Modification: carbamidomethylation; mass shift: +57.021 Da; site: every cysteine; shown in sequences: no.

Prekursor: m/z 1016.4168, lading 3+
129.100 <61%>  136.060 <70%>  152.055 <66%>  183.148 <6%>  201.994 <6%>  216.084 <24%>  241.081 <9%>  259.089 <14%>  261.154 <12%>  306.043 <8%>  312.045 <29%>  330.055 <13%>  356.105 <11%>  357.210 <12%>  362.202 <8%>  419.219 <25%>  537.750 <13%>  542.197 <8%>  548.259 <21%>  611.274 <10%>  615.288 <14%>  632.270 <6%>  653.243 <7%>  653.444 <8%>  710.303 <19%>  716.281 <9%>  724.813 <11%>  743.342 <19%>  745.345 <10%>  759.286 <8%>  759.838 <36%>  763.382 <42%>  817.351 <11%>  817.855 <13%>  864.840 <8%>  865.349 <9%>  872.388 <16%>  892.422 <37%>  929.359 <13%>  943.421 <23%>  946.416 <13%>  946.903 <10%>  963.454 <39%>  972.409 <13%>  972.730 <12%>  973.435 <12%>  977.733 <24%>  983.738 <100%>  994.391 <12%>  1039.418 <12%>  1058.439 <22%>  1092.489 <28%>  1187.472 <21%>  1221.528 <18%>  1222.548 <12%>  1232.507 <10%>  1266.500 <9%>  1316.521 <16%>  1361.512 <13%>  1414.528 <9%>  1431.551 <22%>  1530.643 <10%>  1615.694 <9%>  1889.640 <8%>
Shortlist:
- KVEEEQEADEEDVS[+79.9663]EEEAESKEGTNK [0.99]
Formula: C118H188N31O61P; Calculated monoisotopic mass: 3046.2300 Da; Explained intensity: 67%; Order not shown by the fragments: K1-E3, S14-E15, S20-K21, N25-K26
Peak assignments: 261.15 is y2 +NK, 362.20 is y3 +T, 419.22 is y4 +G, 548.26 is y5 +E, 763.38 is y7 +SK, 892.42 is y8 +E, 963.45 is y9 +A, 1092.49 is y10 +E, 1221.53 is y11 +E, 611.27 is y11++, 759.29 is y13++ +S[+79.9663]E, 357.21 is b3 +KVE, 615.29 is b5 +EE, 743.34 is b6 +Q, 872.39 is b7 +E, 943.42 is b8 +A, 1058.44 is b9 +D, 1187.47 is b10 +E, 1316.52 is b11 +E, 1431.55 is b12 +D, 716.28 is b12++, 1530.64 is b13 +V, 129.10 is y1-H2O, 946.42 is y9-NH3, 537.75 is y10-H2O++, 710.30 is y13-H3PO4++, 759.84 is y14-H3PO4++, 817.35 is y15-H3PO4++, 1039.42 is y19-H3PO4++, 1232.51 is y22-H3PO4++, 1361.51 is y24-H3PO4++, 1414.53 is b12-NH3, 864.84 is b15-H3PO4++, 929.36 is b16-H3PO4++, 983.74 is p-H3PO4+++, 241.08 is internal-EE-H2O, 259.09 is internal-EE, 817.86 is y15-H3PO4++ 13C, 865.35 is b15-H3PO4++ 13C, 1222.55 is y11 13C

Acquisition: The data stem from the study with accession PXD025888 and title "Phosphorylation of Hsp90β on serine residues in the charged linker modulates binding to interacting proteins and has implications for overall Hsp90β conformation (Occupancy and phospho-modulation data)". Sample: Homo sapiens. Acquisition instrument: Orbitrap Fusion.